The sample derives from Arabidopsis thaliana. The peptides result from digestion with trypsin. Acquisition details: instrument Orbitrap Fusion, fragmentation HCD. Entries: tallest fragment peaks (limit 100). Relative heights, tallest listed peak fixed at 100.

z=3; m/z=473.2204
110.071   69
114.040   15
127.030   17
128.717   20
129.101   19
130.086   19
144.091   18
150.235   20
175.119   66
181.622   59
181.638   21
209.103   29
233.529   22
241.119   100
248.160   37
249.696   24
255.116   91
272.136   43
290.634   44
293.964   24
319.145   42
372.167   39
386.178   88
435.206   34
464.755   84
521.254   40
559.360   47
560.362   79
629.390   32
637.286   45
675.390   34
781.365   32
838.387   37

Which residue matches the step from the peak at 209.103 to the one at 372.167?
They sit 163.064 apart, and that matches tyrosine (Y) (residue mass 163.063).

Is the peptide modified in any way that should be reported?
No.

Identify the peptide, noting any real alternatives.
HAYHAGPYSGETK
Match probability: 0.99

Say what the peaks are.
imm(H) at 110.071 | y1-H2O at 129.101 | y1-NH3 at 130.086 | b2 at 209.103 | y2 at 248.160 | b4++ at 255.116 | b5++ at 290.634 | b6++ at 319.145 | b3 at 372.167 | y5 at 521.254 | b6 at 637.286 | y7 at 781.365 | y8 at 838.387

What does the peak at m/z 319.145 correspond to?
Peak m/z 319.145 -> b6++: the first 6 residues (HAYHAG), charge 2+.

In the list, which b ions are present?
b2, b3, b4, b5 and b6.

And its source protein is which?
Organic solute transporter ostalpha protein (DUF300) (C24_LOCUS18763, A0A5S9XUW8), residues 309 to 321; it is shared, with other genes numbering 2.